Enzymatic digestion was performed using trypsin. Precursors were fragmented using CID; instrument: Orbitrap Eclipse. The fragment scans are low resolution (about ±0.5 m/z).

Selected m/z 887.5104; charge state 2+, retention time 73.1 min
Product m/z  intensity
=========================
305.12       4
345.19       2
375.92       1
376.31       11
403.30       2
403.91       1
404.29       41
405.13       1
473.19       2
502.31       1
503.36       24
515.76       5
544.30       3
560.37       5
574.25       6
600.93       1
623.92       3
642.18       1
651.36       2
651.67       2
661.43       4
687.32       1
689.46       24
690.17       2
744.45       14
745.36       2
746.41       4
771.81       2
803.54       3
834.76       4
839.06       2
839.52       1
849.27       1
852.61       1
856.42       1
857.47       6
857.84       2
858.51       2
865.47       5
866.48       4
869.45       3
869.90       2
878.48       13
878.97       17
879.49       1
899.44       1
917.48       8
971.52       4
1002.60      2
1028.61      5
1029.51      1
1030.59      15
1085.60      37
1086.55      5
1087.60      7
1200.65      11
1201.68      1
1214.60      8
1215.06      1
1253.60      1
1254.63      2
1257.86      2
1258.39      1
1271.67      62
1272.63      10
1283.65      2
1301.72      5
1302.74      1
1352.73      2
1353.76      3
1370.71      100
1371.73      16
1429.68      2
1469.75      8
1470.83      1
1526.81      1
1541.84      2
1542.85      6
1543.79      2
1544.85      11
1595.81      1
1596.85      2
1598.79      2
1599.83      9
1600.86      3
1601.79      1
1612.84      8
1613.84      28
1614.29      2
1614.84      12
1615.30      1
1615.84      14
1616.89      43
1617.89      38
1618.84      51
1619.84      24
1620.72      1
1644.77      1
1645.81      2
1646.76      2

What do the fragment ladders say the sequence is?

In neutral form, the 2+ precursor at m/z 887.5104 has a mass of 1773.006 Da.

y series (read from the C-terminus; start 19.018, water plus a proton):
y(n) 345.19: +326.17 = tentatively Y + Y
y(n) 473.19: +128.00 = Q
y(n) 574.25: +101.06 = T
y(n) 744.45: +170.20 = possibly A + V, or G + L/I
y(n) 857.47: +113.02 = L/I
y(n) 971.52: +114.05 = N
y(n) 1028.61: +57.09 = G
y(n) 1085.60: +56.99 = G
y(n) 1214.60: +129.00 = E
y(n) 1271.67: +57.07 = G
y(n) 1370.71: +99.04 = V
Last y ion to MH+: 403.30 = V with the terminal +304.21

b series | from N-terminus | start H+ (1.007):
b1 404.29: +403.28 = V with the terminal +304.21
b2 503.36: +99.07 = V
b3 560.37: +57.01 = G
b4 689.46: +129.09 = E
b5 746.41: +56.95 = G
b6 803.54: +57.13 = G
b7 917.48: +113.94 = N
b8 1030.59: +113.11 = L/I
b9 1087.60: +57.01 = G
b10 1200.65: +113.05 = L/I
b11 1301.72: +101.07 = T
b12 1429.68: +127.96 = Q
b13 1542.85: +113.17 = L/I
b14 1599.83: +56.98 = G
Subtract the last b ion from the whole peptide (MH+, less water): 156.17 = R

(tmtpro)-VVGEGGNLGLTQLGR matches; calculated mass 1773.007 Da. The steps do not tell L from I, so the letters chosen there are not shown by the ladders.

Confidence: 99%
Assigned peaks: 345.19 (y3), 376.31 (a1), 404.29 (b1), 405.13 (b1 13C), 473.19 (y4), 503.36 (b2), 560.37 (b3), 574.25 (y5), 661.43 (a4), 689.46 (b4), 744.45 (y7), 745.36 (y7 13C), 746.41 (b5), 803.54 (b6), 857.47 (y8), 878.48 (precursor-H2O++), 917.48 (b7), 971.52 (y9), 1028.61 (y10), 1029.51 (y10 13C), 1030.59 (b8), 1085.60 (y11), 1086.55 (y11 13C), 1087.60 (b9), 1200.65 (b10), 1201.68 (b10 13C), 1214.60 (y12), 1271.67 (y13), 1272.63 (y13 13C), 1301.72 (b11), 1302.74 (b11 13C), 1353.76 (y14-NH3), 1370.71 (y14), 1371.73 (y14 13C), 1429.68 (b12), 1542.85 (b13), 1543.79 (b13 13C), 1599.83 (b14), 1600.86 (b14 13C)